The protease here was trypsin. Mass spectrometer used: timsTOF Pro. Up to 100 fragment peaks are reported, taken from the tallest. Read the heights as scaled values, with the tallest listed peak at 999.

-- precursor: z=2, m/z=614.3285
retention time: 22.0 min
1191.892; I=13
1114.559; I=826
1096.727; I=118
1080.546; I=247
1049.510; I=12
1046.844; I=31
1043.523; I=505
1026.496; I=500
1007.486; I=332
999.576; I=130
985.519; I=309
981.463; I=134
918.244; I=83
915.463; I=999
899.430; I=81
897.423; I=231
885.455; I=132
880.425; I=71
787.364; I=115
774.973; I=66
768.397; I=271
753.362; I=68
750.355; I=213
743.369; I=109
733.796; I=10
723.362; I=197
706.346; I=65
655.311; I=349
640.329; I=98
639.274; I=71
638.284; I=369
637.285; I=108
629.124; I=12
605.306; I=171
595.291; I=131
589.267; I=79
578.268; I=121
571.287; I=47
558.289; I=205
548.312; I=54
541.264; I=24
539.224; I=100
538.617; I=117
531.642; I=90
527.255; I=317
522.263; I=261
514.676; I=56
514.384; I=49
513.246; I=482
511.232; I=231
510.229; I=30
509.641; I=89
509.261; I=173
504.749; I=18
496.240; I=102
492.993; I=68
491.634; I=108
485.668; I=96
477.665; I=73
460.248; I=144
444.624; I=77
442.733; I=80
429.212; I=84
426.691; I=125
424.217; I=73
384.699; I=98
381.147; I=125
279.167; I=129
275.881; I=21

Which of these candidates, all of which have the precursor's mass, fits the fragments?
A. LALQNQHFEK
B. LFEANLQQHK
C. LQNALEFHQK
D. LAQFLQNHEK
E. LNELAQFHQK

Result: D, LAQFLQNHEK.

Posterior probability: 99%
Annotated peaks: 527.255 = y4, 655.311 = y5, 768.397 = y6, 384.699 = y6 2+, 915.463 = y7, 1043.523 = y8, 522.263 = y8 2+, 1114.559 = y9, 460.248 = b4, 541.264 = b9 2+, 510.229 = y4-NH3, 638.284 = y5-NH3, 1026.496 = y8-NH3, 381.147 = internal NHE